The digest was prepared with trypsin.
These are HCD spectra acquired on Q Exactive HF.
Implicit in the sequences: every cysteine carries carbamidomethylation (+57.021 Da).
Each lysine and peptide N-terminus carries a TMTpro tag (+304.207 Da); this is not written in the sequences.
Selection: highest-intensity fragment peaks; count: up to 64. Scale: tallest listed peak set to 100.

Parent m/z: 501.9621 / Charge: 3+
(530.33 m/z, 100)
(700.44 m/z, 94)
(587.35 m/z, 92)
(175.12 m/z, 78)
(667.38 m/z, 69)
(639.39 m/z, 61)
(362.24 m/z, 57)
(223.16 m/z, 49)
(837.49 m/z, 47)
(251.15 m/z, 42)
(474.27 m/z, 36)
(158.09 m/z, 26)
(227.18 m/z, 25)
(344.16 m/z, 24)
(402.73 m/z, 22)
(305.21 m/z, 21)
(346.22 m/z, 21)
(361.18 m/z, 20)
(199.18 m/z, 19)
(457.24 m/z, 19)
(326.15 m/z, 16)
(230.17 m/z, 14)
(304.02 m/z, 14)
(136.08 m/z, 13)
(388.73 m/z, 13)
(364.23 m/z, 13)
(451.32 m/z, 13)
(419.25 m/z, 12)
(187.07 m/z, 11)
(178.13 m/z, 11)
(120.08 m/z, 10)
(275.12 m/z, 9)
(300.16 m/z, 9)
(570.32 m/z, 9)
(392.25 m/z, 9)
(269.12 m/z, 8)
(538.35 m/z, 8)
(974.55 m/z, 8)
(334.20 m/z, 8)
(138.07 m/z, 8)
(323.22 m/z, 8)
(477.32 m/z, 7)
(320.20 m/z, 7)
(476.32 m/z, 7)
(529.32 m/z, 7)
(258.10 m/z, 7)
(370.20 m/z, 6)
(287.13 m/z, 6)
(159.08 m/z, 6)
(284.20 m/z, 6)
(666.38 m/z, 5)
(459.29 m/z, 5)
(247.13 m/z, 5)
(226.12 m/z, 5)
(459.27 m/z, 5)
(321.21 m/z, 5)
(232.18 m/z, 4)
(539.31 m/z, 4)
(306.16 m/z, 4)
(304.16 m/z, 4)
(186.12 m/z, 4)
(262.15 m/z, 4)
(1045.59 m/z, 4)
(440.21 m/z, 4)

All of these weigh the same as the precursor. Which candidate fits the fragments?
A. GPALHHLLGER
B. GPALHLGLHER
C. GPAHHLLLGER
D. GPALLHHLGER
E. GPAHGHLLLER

The peptide is GPAHHLLLGER (C). b and y ions matched in the spectrum: 11 for A, 7 for B, 17 for C, 9 for D and 11 for E.

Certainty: secure
Annotated peaks: 158.09: y1-NH3 | 159.08: int GE-CO | 175.12: y1 | 187.07: int GE | 199.18: int LL-CO | 223.16: int HL-CO | 227.18: int LL | 247.13: int HH-CO | 251.15: int HL | 275.12: int HH | 284.20: int LLG | 287.13: y2-NH3 | 300.16: int LGE | 304.16: y2 | 305.21: tag ion | 306.16: int PAH | 334.20: b4++ | 344.16: y3-NH3 | 361.18: y3 | 362.24: b1 | 364.23: int HLL | 402.73: b5++ | 419.25: y7++ | 457.24: y4-NH3 | 459.27: b6++ | 459.29: b2 | 474.27: y4 | 477.32: int HLLL | 530.33: b3 | 570.32: y5-NH3 | 587.35: y5 | 639.39: a4 | 667.38: b4 | 700.44: y6 | 837.49: y7 | 974.55: y8 | 1045.59: y9